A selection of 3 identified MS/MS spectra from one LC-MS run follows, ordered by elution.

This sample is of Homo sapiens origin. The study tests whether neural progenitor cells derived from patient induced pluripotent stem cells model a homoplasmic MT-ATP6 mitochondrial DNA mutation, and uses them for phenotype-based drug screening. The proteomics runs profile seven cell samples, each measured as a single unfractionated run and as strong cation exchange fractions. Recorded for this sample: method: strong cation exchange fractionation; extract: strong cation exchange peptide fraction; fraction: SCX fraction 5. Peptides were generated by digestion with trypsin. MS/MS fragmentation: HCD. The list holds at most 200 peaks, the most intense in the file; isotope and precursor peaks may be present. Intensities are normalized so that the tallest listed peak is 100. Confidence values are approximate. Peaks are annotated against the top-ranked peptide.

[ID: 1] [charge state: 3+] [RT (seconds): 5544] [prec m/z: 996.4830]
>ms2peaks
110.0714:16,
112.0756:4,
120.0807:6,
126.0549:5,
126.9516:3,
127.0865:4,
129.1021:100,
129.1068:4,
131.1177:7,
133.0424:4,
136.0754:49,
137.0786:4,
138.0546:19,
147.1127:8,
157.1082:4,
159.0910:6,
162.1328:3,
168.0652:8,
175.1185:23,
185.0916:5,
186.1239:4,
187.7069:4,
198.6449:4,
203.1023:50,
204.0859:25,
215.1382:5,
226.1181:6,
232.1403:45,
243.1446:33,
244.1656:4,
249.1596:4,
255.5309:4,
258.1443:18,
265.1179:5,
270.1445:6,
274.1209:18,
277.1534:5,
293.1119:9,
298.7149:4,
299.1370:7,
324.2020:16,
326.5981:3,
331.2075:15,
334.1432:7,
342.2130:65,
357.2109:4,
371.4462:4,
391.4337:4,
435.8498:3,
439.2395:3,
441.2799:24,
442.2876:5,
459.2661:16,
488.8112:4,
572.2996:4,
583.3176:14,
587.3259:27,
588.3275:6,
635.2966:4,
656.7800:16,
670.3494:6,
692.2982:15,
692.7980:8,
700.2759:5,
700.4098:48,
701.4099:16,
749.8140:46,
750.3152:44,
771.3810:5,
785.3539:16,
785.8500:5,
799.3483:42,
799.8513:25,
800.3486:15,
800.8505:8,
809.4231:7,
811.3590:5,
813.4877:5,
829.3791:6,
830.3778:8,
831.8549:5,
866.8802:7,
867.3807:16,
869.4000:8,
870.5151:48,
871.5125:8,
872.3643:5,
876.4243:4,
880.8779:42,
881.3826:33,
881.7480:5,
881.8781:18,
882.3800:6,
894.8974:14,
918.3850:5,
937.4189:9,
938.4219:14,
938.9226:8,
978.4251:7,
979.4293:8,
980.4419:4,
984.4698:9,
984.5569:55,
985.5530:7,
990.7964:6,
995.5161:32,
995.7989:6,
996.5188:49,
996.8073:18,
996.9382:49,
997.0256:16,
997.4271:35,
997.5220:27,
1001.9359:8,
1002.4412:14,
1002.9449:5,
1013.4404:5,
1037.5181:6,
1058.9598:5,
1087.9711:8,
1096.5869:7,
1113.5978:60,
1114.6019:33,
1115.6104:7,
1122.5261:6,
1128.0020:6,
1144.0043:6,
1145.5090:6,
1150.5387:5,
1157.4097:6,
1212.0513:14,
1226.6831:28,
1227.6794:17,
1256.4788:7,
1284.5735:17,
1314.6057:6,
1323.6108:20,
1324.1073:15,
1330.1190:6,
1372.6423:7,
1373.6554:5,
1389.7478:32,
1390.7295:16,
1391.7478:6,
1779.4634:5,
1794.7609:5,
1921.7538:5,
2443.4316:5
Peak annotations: 175.1185 is y1+ +R; 232.1403 is y2+ +G; 331.2075 is y3+ +V; 459.2661 is y4+ +Q; 587.3259 is y5+ +Q; 700.4098 is y6+ +I; 813.4877 is y7+ +I; 870.5151 is y8+ +G; 984.5569 is y9+ +N; 1113.5978 is y10+ +E; 1226.6831 is y11+ +I; 1389.7478 is y12+ +Y; 1372.6423 is y24++; 243.1446 is b3+ +GGK; 342.2130 is b4+ +V; 441.2799 is b5+ +V; 670.3494 is b7+ +ND; 656.7800 is b12++; 692.2982 is b13++ +A; 749.8140 is b14++ +D; 799.3483 is b15++ +V; 880.8779 is b16++ +Y; 937.4189 is b17++ +I; 1001.9359 is b18++ +E; 1058.9598 is b19++ +N; 1144.0043 is b21++ +GI; 157.1082 is y1-H2O+; 1150.5387 is y20-NH3++; 1314.6057 is y23-NH3++; 226.1181 is b3-NH3+; 324.2020 is b4-H2O+; 872.3643 is b16-NH3++; 186.1239 is int(GK); 249.1596 is int(YI-CO); 277.1534 is int(YI); 110.0714 is H immonium; 133.0424 is C(cam) immonium; 136.0754 is Y immonium; 137.0786 is Y immonium iso1; 442.2876 is b5+ iso1; 588.3275 is y5+ iso1; 692.7980 is b13++ iso1; 701.4099 is y6+ iso1; 750.3152 is b14++ iso1; 799.8513 is b15++ iso1; 800.3486 is b15++ iso2; 800.8505 is b15++ iso3; 871.5125 is y8+ iso1; 881.3826 is b16++ iso1; 881.8781 is b16++ iso2; 882.3800 is b16++ iso3; 985.5530 is y9+ iso1; 1002.4412 is b18++ iso1; 1002.9449 is b18++ iso2; 1114.6019 is y10+ iso1; 1115.6104 is y10+ iso2; 1227.6794 is y11+ iso1
Best candidate: GGKVVNDDC[Carbamidomethyl]THEADVYIENGIIQQVGR as its M+1 isotope (90%)
Intensity explained: 53%; Cleavages seen: 19 of 26; Order not shown by the fragments: G1-K3, N6-D7, D8-E12

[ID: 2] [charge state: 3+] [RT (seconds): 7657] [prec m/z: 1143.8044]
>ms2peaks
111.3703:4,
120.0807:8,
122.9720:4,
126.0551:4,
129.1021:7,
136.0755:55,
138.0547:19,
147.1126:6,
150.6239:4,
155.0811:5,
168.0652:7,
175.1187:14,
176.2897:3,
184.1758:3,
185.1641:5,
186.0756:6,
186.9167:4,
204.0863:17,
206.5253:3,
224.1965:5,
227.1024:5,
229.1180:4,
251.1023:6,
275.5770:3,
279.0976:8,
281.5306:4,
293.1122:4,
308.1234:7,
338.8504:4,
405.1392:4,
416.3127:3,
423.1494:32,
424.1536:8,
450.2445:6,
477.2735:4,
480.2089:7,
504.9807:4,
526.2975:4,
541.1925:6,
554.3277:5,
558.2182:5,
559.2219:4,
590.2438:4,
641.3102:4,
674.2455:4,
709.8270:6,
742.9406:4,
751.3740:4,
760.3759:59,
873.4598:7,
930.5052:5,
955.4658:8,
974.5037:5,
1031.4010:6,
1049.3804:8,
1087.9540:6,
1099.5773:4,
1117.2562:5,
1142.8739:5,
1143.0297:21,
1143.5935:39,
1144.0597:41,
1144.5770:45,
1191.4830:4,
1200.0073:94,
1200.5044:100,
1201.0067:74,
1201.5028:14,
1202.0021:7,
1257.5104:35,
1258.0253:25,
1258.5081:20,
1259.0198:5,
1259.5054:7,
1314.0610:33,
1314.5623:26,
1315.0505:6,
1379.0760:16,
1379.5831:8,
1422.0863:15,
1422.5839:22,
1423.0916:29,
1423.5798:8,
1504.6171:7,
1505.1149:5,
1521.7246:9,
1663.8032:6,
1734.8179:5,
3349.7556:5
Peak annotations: 175.1187 is y1+ +R; 450.2445 is y3+ +QF; 955.4658 is y7+; 709.8270 is y11++; 1200.0073 is y19++; 1257.5104 is y20++ +D; 1314.0610 is y21++ +L; 1422.0863 is y23++ +SE; 308.1234 is b3+ +SGY; 423.1494 is b4+ +D; 1191.4830 is y19-NH3++; 405.1392 is b4-H2O+; 227.1024 is int(PE); 229.1180 is int(LD); 251.1023 is int(YS); 279.0976 is int(YD); 293.1122 is int(YE); 120.0807 is F immonium; 136.0755 is Y immonium; 424.1536 is b4+ iso1; 1200.5044 is y19++ iso1; 1201.0067 is y19++ iso2; 1201.5028 is y19++ iso3; 1314.5623 is y21++ iso1; 1422.5839 is y23++ iso1; 1423.0916 is y23++ iso2
Best candidate: SGYDYSELDPEMEMAYEGQYDAYRDQFR as its M+1 isotope (90%)
Intensity explained: 52%; Cleavages seen: 10 of 27; Order not shown by the fragments: S1-Y3, S6-E7, P10-E17, G18-D21, A22-D25, Q26-F27

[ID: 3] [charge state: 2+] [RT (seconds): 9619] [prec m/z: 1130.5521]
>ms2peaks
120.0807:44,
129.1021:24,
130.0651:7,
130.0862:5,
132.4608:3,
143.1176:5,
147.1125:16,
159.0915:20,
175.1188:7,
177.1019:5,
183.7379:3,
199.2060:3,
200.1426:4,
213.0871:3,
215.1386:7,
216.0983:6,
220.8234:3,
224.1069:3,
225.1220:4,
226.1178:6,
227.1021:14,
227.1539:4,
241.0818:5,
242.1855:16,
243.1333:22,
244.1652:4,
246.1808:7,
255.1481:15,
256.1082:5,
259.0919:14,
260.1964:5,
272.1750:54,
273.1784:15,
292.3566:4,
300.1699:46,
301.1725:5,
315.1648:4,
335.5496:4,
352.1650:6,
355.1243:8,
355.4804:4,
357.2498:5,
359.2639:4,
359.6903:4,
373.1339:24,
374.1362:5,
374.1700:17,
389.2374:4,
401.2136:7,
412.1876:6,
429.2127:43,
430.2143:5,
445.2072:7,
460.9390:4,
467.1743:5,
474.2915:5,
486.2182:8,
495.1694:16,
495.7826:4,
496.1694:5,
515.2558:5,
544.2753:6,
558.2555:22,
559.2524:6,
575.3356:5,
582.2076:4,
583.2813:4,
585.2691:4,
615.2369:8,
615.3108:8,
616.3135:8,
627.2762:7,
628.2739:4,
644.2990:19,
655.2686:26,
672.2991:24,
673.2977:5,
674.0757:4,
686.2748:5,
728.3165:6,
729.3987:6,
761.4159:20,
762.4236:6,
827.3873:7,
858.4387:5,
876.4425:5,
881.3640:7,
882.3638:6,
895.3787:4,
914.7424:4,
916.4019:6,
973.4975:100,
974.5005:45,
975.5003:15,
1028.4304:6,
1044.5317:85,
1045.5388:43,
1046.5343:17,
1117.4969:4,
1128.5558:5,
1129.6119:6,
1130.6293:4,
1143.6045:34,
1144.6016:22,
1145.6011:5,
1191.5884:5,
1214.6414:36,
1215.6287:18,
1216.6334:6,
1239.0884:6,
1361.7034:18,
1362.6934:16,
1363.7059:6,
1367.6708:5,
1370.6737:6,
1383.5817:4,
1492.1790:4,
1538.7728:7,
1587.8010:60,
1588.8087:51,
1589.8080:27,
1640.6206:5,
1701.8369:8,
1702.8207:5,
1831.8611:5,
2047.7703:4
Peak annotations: 147.1125 is y1+ +K; 246.1808 is y2+ +V; 359.2639 is y3+ +I; 474.2915 is y4+ +D; 575.3356 is y5+ +T; 761.4159 is y6+ +W; 876.4425 is y7+ +D; 973.4975 is y8+ +P; 1044.5317 is y9+ +A; 1143.6045 is y10+ +V; 1214.6414 is y11+ +A; 1361.7034 is y12+ +F; 1587.8010 is y14+ +PE; 1701.8369 is y15+ +N; 300.1699 is b2+ +WL; 429.2127 is b3+ +E; 558.2555 is b4+ +E; 672.2991 is b5+ +N; 129.1021 is y1-H2O+; 130.0862 is y1-NH3+; 858.4387 is y7-H2O+; 655.2686 is b5-NH3+; 881.3640 is b7-NH3+; 1028.4304 is b8-NH3+; 272.1750 is a2+; 401.2136 is a3+; 644.2990 is a5+; 213.0871 is int(PD); 215.1386 is int(LE-CO); 225.1220 is int(LE-H2O); 227.1021 is int(PE); 241.0818 is int(EE-H2O); 243.1333 is int(LE); 259.0919 is int(EE); 355.1243 is int(EEN-H2O); 373.1339 is int(EEN); 374.1700 is int(PEF); 445.2072 is int(PEFA); 486.2182 is int(LEEN); 544.2753 is int(PEFAV); 615.2369 is int(PDWTD); 615.3108 is int(PEFAVA); 120.0807 is F immonium; 159.0915 is W immonium; 273.1784 is a2+ iso1; 301.1725 is b2+ iso1; 374.1362 is int(EEN) iso1; 430.2143 is b3+ iso1; 616.3135 is int(PEFAVA) iso1; 673.2977 is b5+ iso1; 762.4236 is y6+ iso1; 882.3638 is b7-NH3+ iso1; 974.5005 is y8+ iso1; 975.5003 is y8+ iso2; 1045.5388 is y9+ iso1; 1046.5343 is y9+ iso2; 1144.6016 is y10+ iso1; 1145.6011 is y10+ iso2; 1588.8087 is y14+ iso1; 1589.8080 is y14+ iso2
Best candidate: WLEENPEFAVAPDWTDIVK as its M+1 isotope (90%)
Intensity explained: 76%; Cleavages seen: 16 of 18; Order not shown by the fragments: W1-L2, P6-E7